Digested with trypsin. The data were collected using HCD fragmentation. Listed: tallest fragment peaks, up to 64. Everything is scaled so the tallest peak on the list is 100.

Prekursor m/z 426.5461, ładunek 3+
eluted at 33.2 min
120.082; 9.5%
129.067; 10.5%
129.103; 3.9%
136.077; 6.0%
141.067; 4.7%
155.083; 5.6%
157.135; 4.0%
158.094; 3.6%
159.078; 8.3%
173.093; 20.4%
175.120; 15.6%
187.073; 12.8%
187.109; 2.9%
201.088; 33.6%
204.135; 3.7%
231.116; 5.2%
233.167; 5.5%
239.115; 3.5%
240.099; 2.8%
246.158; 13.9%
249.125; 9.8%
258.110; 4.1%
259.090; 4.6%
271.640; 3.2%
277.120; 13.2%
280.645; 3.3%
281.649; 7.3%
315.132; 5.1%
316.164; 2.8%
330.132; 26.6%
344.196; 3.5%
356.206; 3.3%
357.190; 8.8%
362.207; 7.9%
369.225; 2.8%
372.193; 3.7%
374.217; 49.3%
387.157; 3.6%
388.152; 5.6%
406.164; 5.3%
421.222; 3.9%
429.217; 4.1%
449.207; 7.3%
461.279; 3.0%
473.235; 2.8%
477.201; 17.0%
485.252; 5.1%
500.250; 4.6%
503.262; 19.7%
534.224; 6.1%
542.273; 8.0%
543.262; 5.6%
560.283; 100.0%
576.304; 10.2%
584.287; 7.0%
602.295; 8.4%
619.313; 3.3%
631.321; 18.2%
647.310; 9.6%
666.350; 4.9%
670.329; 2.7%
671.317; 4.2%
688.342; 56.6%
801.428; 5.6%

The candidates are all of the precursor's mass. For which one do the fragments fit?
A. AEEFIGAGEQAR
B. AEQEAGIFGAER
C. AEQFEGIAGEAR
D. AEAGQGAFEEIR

Choose A, AEEFIGAGEQAR.

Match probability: 99%
Peak labels: {"F immonium": 120.082, "internal-GA": 129.067, "y1-NH3": 158.094, "internal-GE-CO": 159.078, "a2": 173.093, "y1": 175.120, "internal-GE": 187.073, "b2": 201.088, "internal-EQ-H2O": 240.099, "y2": 246.158, "internal-EF-CO": 249.125, "internal-EQ": 258.110, "y5-H2O^2+": 271.640, "internal-EF": 277.120, "y5^2+": 280.645, "internal-GEQ": 315.132, "y6^2+": 316.164, "b3": 330.132, "y3-H2O": 356.206, "y3-NH3": 357.190, "y3": 374.217, "internal-EEF-H2O": 388.152, "internal-EEF": 406.164, "a4": 449.207, "b4": 477.201, "y4-H2O": 485.252, "y4": 503.262, "y5-H2O": 542.273, "y5-NH3": 543.262, "y5": 560.283, "a6": 619.313, "y6": 631.321, "b6": 647.310, "y7-H2O": 670.329, "y7-NH3": 671.317, "y7": 688.342, "y8": 801.428}